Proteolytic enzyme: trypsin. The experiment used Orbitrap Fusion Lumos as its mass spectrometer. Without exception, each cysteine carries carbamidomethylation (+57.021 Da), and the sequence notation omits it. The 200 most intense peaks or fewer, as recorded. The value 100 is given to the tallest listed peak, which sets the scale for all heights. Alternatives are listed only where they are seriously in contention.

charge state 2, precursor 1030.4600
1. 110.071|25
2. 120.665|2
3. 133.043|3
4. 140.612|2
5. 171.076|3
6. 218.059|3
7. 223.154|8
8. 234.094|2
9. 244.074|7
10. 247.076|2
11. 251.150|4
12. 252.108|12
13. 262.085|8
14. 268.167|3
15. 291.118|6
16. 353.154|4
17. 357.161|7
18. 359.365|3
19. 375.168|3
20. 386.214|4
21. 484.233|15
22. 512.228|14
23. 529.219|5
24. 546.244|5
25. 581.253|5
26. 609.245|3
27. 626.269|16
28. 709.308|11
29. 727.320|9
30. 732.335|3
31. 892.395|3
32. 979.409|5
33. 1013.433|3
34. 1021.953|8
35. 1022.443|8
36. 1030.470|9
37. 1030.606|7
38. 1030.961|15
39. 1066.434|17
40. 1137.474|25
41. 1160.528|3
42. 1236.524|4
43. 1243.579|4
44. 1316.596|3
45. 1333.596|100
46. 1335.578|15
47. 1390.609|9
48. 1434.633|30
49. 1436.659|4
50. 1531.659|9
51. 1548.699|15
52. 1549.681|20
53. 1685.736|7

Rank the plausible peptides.
* CTLHNTPVASSCSVCGGPR, probability 0.99

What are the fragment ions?
imm(H) at 110.071; a_1 at 133.043; internal CG at 218.059; internal LH-CO at 223.154; a_2 at 234.094; b_2-H2O at 244.074; internal LH at 251.150; internal HN at 252.108; b_2 at 262.085; internal PVA at 268.167; internal HNT at 353.154; b_3-H2O at 357.161; b_3 at 375.168; y_4 at 386.214; a_4 at 484.233; b_4 at 512.228; y_5-NH3 at 529.219; y_5 at 546.244; b_5-NH3 at 609.245; b_5 at 626.269; b_6-H2O at 709.308; b_6 at 727.320; y_7 at 732.335; y_9 at 979.409; precursor-NH3 2+ at 1021.953; y_10 at 1066.434; y_11 at 1137.474; y_12 at 1236.524; y_13 at 1333.596; y_14 at 1434.633; y_15-NH3 at 1531.659; y_15 at 1548.699; y_16 at 1685.736

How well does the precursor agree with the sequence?
Theory gives m/z 1030.4590; the error is then +1.0 ppm.

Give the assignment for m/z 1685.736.
mz=1685.736; ion=y_16; description=the last 16 residues (HNTPVASSCSVCGGPR), charge 1+

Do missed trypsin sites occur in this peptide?
No site was missed.

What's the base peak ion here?
mz=1333.596; ion=y_13; description=the last 13 residues (PVASSCSVCGGPR), charge 1+